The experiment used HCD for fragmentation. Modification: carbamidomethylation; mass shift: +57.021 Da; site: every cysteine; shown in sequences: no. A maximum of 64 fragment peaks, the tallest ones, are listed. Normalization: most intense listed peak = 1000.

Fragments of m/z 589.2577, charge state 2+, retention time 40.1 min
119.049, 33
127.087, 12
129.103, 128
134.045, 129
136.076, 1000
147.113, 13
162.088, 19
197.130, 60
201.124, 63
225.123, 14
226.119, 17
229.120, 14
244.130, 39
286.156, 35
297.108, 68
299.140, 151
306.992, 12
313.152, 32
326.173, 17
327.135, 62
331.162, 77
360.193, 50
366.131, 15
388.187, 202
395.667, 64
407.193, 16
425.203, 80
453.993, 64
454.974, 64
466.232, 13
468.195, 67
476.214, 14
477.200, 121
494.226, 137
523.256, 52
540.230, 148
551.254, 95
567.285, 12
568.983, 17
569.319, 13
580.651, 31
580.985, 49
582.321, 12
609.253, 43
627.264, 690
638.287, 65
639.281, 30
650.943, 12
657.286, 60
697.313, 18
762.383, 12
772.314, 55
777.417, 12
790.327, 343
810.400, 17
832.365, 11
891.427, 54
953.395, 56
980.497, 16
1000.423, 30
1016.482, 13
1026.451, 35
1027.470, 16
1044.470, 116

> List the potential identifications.
(-17.03)-QIYYSDKYD (prob. 99%)

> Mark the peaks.
134.045 (y1), 136.076 (imm. Y), 197.130 (a2), 225.123 (b2), 244.130 (internal DK), 297.108 (y2), 299.140 (internal YY-CO), 313.152 (internal SDK-H2O), 327.135 (internal YY), 331.162 (internal SDK), 360.193 (a3), 366.131 (internal YSD), 388.187 (b3), 395.667 (y6++), 407.193 (y3-H2O), 425.203 (y3), 468.195 (y7-H2O++), 477.200 (y7++), 494.226 (internal YSDK), 523.256 (a4), 540.230 (y4), 551.254 (b4), 609.253 (y5-H2O), 627.264 (y5), 638.287 (b5), 772.314 (y6-H2O), 790.327 (y6), 953.395 (y7), 1016.482 (a8), 1026.451 (b8-H2O), 1044.470 (b8)

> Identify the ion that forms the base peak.
Assignment for m/z 136.076: imm. Y, i.e. the immonium ion of tyrosine.

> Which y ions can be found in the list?
y1, y2, y3, y4, y5, y6 and y7.

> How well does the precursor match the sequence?
Theory gives m/z 589.2560; the error is then +2.8 ppm.